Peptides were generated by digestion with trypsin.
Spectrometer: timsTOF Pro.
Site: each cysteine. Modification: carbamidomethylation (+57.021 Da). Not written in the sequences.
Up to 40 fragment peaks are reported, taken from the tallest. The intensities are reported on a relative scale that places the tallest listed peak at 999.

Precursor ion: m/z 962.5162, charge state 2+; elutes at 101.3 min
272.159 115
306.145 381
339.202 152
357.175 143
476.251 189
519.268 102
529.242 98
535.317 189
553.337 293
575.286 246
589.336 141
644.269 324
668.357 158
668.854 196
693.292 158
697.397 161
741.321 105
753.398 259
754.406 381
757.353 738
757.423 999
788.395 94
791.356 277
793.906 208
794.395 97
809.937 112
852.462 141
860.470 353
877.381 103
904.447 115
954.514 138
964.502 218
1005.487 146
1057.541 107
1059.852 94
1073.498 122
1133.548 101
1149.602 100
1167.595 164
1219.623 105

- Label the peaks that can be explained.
  y7 (757.42), b6 (757.35), y2 (306.15), b16^2 (860.47), b5 (644.27), int(PALGIT) (553.34), b14^2 (753.40), b12^2 iso1 (668.85), y4 (476.25), b10 (1167.60), b12^2 (668.36), int(PALG) (339.20), y5 (589.34), int(GIT) (272.16), b10-H2O (1149.60), b4 (529.24)

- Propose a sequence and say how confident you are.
  DYHIDLPISLPALGITW
Match confidence: very strong, 99%

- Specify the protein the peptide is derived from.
  Uncharacterized protein (EDS130_LOCUS5996, A0A814ILU9, Adineta ricciae), residues 682 to 698 (other genes whose proteins hold it: 1).

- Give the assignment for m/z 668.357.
  m/z 668.357 is b12^2: the first 12 residues (DYHIDLPISLPA), charge 2+.

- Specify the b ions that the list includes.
  b4, b5, b6, b10, b12, b14 and b16.

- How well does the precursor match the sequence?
  The calculated value is m/z 962.5144, and the resulting error is +1.9 ppm.